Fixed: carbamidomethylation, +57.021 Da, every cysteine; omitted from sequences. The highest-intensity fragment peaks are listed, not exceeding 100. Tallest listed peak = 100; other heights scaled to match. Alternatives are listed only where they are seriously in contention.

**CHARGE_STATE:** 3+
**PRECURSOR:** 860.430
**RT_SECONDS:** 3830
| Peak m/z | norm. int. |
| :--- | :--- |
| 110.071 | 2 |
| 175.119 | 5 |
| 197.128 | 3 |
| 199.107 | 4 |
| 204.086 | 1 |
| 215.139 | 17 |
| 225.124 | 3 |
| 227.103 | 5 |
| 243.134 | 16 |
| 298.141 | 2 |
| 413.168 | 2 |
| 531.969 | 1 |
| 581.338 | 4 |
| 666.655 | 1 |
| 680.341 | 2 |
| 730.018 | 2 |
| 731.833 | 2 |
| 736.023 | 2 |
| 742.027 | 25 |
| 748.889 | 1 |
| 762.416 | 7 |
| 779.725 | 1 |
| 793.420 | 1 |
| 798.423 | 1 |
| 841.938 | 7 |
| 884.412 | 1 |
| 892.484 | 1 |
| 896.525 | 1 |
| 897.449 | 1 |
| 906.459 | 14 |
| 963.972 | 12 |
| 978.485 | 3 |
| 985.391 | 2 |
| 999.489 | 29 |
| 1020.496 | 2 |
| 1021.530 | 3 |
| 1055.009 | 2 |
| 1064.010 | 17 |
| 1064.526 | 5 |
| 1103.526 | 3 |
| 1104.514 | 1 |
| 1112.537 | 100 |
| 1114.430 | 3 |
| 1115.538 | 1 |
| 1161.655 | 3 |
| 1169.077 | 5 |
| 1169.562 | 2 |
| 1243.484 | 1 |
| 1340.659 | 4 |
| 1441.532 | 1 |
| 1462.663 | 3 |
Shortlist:
1) EIIPEADESVRPQHSEPLTFER (confidence 0.99)
Modifications: none; Molecular formula: C112H175N31O39; Calculated mass: 2578.2663 Da; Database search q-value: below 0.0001; Protein: Uncharacterized protein (TGME49_217680, S8EUV4); Location: 1983-2004; Residues the ladder does not order: E1-I2, P12-Q13, S15-E16, P17-E21
Fragment assignments:
110.07 → immonium H
175.12 → y1
199.11 → int(PE-28)
215.14 → a2
225.12 → b2-18
227.10 → int(PE)
243.13 → b2
298.14 → int(PEA)
413.17 → int(PEAD)
742.03 → y19^3
748.89 → y12^2
762.42 → y6
779.73 → y20^3
798.42 → y13^2
841.94 → y14^2
897.45 → y15-18^2
906.46 → y15^2
963.97 → y16^2
978.49 → y8
999.49 → y17^2
1055.01 → y18-18^2
1064.01 → y18^2
1103.53 → y19-18^2
1112.54 → y19^2
1115.54 → y9
1169.08 → y20^2
1340.66 → y11

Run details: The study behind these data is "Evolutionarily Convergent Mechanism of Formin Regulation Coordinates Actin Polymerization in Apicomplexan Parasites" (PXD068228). Taxon: Toxoplasma gondii ME49. Sample conditions: strain: ME49; extract: in-gel tryptic digest. Digestion enzyme: trypsin. Source instrument: Orbitrap Eclipse.